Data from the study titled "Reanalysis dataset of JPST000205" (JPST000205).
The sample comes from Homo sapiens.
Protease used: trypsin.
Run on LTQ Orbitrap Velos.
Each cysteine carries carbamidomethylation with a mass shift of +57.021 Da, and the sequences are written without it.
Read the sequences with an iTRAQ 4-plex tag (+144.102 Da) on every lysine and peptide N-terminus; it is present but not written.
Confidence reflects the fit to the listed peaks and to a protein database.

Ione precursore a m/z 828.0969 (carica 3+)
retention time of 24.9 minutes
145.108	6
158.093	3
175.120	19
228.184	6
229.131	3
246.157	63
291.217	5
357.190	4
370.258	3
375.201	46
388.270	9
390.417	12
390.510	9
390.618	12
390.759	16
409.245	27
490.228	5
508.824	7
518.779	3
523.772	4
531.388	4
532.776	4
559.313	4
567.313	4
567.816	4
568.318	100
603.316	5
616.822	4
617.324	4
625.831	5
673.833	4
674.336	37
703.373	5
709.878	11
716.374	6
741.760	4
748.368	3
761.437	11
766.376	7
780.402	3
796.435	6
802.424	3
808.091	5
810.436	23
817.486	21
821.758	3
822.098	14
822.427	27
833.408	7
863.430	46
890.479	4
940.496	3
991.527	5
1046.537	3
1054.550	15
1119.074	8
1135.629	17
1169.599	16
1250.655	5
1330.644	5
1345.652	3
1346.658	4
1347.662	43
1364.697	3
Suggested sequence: KREDCSPADKPYIDEAR (confident, 99%)
Chemical formula: C97[13C]9H172N29[15N]3O34S
Theoretical neutral mass: 2481.2647 Da
Error: +1.7 ppm
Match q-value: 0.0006
Protein match: Carboxymethylenebutenolidase homolog (CMBL, Q96DG6)
Precursor neutral mass: 2481.269 Da
Residues the ladder does not order: K1-D4, C5-S6, P7-A8
Annotated peaks: intact tag 145.11, y1-NH3 158.09, y1 175.12, y2-NH3 229.13, y2 246.16, y3-H2O 357.19, KP internal 370.26, y3 375.20, b4^2 409.25, y4 490.23, b6-H2O^2 523.77, b6^2 532.78, y8-H2O^2 559.31, y8^2 568.32, y5 603.32, b8^2 616.82, y9-NH3^2 617.32, y9^2 625.83, b9^2 674.34, y11^2 709.88, y6-H2O 748.37, y6 766.38, b10^2 810.44, b4 817.49, p-H2O^3 822.10, p-NH3^3 822.43, y13^2 833.41, y7 863.43, b12^2 940.50, b6-H2O 1046.54, b14^2 1054.55, b15^2 1119.07, y8 1135.63, y9 1250.66, b9-NH3 1330.64, b9 1347.66